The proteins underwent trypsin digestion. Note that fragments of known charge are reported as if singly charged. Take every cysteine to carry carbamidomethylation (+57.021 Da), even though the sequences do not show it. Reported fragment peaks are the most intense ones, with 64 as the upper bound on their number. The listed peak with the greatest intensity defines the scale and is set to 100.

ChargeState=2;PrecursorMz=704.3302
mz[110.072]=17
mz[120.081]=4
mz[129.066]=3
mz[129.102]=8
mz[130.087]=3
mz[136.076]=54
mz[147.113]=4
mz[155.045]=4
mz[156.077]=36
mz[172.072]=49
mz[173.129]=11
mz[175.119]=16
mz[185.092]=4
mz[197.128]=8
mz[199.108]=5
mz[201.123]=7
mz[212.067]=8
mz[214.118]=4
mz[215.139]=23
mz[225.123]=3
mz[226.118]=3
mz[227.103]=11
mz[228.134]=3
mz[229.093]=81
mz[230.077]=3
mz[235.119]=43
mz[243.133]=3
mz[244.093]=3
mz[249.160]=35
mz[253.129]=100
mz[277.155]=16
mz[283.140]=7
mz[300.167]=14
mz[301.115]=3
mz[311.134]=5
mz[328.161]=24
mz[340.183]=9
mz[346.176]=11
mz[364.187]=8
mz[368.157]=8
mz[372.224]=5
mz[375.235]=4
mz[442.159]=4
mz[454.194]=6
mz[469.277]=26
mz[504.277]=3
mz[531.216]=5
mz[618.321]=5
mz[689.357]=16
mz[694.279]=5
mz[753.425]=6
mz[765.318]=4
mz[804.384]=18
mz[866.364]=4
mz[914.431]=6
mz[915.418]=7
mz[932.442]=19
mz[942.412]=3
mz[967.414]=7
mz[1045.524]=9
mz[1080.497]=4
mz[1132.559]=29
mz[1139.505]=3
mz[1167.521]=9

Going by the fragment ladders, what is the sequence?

The neutral mass is 1406.646 Da for the 2+ precursor at m/z 704.3302.

y-ion ladder, read starting at the C-terminus, from H2O plus a proton (19.018):
y1 156.077: +137.059 = H
y2 253.129: +97.052 = P
y3 368.157: +115.028 = D
y4 531.216: +163.059 = Y
y5 694.279: +163.063 = Y
y6 765.318: +71.039 = A
y7 866.364: +101.046 = T
y8 967.414: +101.050 = T
y9 1080.497: +113.083 = L/I
Step from the last y ion to MH+: 327.16 = an unread stretch

b series (read from the N-terminus; start 1.007, a proton):
b2 172.072: +171.065 = a gap consistent with G + N
b3 229.093: +57.021 = G
b4 328.161: +99.068 = V

Sequence with mass gaps: [171.065 Da]GVLTTAYYDPH. L stands for leucine or isoleucine, which have the same mass.

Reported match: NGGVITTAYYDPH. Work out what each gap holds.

NG weighs 171.064, for the gap of 171.065.
Total: 1406.647 Da calculated, 1406.646 Da from the precursor.

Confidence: very high
Fragment assignments:
imm H 110.072
imm Y 136.076
b2-NH3+ 155.045
y1+ 156.077
b2+ 172.072
internal IT-H2O 197.128
b3-NH3+ 212.067
internal GGV 214.118
internal IT 215.139
b3+ 229.093
y2-H2O+ 235.119
y2+ 253.129
a4+ 300.167
b4-NH3+ 311.134
b4+ 328.161
y3+ 368.157
internal YYD 442.159
y4+ 531.216
y5+ 694.279
y6+ 765.318
y7+ 866.364
y8+ 967.414
y9+ 1080.497